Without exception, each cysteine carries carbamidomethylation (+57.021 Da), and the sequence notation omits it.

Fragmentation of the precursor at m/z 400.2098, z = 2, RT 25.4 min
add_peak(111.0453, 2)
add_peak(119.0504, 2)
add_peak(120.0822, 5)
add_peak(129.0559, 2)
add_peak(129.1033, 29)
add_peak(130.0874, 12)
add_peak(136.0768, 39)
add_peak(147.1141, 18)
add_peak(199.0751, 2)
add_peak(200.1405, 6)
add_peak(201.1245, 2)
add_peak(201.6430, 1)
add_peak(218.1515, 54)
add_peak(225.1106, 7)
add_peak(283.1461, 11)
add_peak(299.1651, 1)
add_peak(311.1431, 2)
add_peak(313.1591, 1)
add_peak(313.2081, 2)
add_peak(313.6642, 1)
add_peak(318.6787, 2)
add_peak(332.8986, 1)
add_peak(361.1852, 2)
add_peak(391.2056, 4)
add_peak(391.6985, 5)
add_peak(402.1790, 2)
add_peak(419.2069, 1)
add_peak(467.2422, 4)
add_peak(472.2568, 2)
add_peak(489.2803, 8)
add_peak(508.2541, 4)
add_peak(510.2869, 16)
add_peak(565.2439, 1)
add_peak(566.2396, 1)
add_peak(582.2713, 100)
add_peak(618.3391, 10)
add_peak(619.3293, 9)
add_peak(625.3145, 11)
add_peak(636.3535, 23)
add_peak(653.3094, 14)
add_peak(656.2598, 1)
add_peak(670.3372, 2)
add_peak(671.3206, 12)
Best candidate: YFRDAK - fairly high, 95%
Mods: none | Chemical formula: C37H54N10O10 | Precursor mass error: +3.3 ppm | Intensity explained: 86% | Protein: Short/branched chain specific acyl-CoA dehydrogenase, mitochondrial (ACADSB, P45954) | Protein positions: 403-408 | Protein's organism: Homo sapiens | Neutral mass: 798.405 Da | Residues whose order the peaks leave open: none
Identified fragments:
y1 147.11
y2 218.15
y4 489.28
y5 636.35
y5^2 318.68
b2 311.14
b3 467.24
b4 582.27
b5 653.31
y1-H2O 129.10
y1-NH3 130.09
y2-H2O 200.14
y2-NH3 201.12
y4-NH3 472.26
y5-H2O 618.34
y5-NH3 619.33
b4-NH3 565.24
a2 283.15
a5 625.31
precursor-H2O^2 391.21
precursor-NH3^2 391.70
int. FRD 419.21
imm. F 120.08
imm. Y 136.08

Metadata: Taxonomy: Homo sapiens. The proteins were cleaved with trypsin. Precursor fragmentation: HCD.